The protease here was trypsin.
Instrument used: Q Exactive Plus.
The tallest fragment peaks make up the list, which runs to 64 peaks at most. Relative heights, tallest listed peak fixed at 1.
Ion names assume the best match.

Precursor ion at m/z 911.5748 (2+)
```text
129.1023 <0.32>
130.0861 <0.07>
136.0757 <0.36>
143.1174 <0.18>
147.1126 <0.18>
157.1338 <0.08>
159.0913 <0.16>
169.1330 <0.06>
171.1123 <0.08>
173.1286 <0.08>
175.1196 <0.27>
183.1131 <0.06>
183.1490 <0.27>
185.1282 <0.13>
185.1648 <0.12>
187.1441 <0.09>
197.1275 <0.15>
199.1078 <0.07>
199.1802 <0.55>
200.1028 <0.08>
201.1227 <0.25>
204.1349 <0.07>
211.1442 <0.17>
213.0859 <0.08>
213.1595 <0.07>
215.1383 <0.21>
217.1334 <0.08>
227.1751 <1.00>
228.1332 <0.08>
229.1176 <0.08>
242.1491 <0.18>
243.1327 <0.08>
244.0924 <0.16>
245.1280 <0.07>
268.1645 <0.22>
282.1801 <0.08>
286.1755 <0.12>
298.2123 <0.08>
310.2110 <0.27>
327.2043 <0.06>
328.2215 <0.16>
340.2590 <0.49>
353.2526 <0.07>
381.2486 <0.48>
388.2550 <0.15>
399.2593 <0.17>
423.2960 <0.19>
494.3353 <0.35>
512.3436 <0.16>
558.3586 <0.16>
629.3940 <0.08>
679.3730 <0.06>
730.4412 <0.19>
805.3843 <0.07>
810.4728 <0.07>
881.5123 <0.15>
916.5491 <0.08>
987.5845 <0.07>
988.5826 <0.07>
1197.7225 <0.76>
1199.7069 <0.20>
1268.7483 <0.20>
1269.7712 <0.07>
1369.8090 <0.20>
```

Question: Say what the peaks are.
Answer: y1 +K at 147.1126 | y2 +G at 204.1349 | y4 +AL at 388.2550 | y6 +GI at 558.3586 | y7 +A at 629.3940 | y8 +T at 730.4412 | y10 +SV at 916.5491 | y11 +A at 987.5845 | y13 +PI at 1197.7225 | y14 +A at 1268.7483 | y15 +T at 1369.8090 | b2 +LI at 227.1751 | b3 +L at 340.2590 | y1-H2O at 129.1023 | y1-NH3 at 130.0861 | a2 at 199.1802 | AGI internal at 242.1491 | LTA-H2O internal at 268.1645 | API internal at 282.1801 | LTA internal at 286.1755 | IAL internal at 298.2123 | LLT-H2O internal at 310.2110 | LLT internal at 328.2215 | LLTA internal at 399.2593 | y11 13C at 988.5826

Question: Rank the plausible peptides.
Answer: LILLTAPIASVTAGIALGK - 99%

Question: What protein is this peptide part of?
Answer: dolichyl-diphosphooligosaccharide--protein glycotransferase (PHATRDRAFT_55197, B7GE38), residues 456 to 474.

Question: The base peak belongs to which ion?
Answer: The ion at m/z 227.1751 is b2, corresponding to the first 2 residues (LI), charge 1+.